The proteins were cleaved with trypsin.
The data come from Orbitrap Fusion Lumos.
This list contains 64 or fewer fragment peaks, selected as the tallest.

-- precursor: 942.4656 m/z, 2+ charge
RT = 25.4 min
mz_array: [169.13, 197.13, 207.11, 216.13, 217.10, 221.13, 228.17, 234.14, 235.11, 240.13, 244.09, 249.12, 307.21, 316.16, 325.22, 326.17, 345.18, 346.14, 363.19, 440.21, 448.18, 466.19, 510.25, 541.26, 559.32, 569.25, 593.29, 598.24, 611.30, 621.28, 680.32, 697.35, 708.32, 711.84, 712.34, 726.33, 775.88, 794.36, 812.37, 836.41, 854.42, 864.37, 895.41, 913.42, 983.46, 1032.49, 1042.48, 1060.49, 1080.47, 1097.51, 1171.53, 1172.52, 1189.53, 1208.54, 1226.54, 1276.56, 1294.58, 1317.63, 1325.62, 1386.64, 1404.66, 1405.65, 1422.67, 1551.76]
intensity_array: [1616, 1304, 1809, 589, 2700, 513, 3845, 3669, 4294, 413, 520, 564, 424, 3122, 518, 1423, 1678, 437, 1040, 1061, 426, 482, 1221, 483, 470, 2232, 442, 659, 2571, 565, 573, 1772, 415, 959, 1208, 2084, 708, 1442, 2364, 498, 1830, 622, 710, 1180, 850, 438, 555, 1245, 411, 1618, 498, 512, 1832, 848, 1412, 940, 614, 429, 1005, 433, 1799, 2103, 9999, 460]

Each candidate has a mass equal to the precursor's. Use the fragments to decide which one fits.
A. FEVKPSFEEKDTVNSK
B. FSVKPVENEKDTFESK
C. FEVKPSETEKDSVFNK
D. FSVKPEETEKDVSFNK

Answer: B (FSVKPVENEKDTFESK). Count the b and y ions that match: 2 for A, 15 for B, 0 for C and 6 for D.

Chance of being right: 0.99
Ion assignments:
mz,ion
1422.67,y12
235.11,b2
228.17,int VK
234.14,y2
316.16,b3-H2O
217.10,b2-H2O
611.30,y5
569.25,int PVENE
1405.65,y12-NH3
726.33,y6
854.42,y7
207.11,a2
1404.66,y12-H2O
697.35,int PVENEK
345.18,y3-H2O
1097.51,y9
169.13,int PV-CO
326.17,int PVE
1226.54,y10
197.13,int PV
510.25,y4
712.34,y12(2+) M+1
440.21,int PVEN
363.19,y3
1325.62,y11
711.84,y12(2+)
983.46,y8
1208.54,y10-H2O
775.88,y13(2+)
216.13,y2-H2O
249.12,int TF
244.09,int EN
325.22,int VKP
221.13,int TF-CO
836.41,y7-H2O
559.32,b5
593.29,y5-H2O
708.32,y6-H2O
1080.47,y9-NH3